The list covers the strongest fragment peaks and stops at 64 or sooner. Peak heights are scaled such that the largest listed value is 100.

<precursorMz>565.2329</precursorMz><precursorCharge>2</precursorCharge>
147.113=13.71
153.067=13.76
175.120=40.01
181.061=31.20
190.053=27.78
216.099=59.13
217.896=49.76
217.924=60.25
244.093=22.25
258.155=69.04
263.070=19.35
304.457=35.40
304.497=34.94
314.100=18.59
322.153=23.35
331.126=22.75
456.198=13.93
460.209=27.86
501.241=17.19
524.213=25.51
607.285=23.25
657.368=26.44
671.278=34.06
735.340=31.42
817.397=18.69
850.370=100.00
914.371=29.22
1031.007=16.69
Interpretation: SQDQFSDM[Oxidation]R - very high, 99%
Modifications: oxidation on M8
Calculated monoisotopic mass: 1128.4506 Da
Matched intensity: 53%
Bonds covered: 6 of 8
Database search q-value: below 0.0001
Source protein: LIM domain only protein 7 (LMO7, Q8WWI1)
Protein positions: 1034-1042
Species: Homo sapiens
Fragment assignments: 175.120: y1, 216.099: b2, 258.155: y2-CH4SO, 314.100: b3-NH3, 322.153: y2, 331.126: b3, 524.213: y4, 607.285: y5-CH4SO, 671.278: y5, 735.340: y6-CH4SO, 850.370: y7-CH4SO, 914.371: y7

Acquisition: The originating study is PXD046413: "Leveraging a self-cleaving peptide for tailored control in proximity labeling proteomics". Source species: Homo sapiens. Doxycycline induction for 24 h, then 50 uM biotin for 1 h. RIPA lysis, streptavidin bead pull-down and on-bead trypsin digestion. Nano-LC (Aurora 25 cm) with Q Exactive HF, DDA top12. Conditions of this sample: material: cells; extract: streptavidin pull-down of biotinylated proteins. The enzyme used for digestion was trypsin. These spectra were measured on Q Exactive HF. Fragment m/z values are singly charged equivalents where a charge could be assigned, and as recorded otherwise.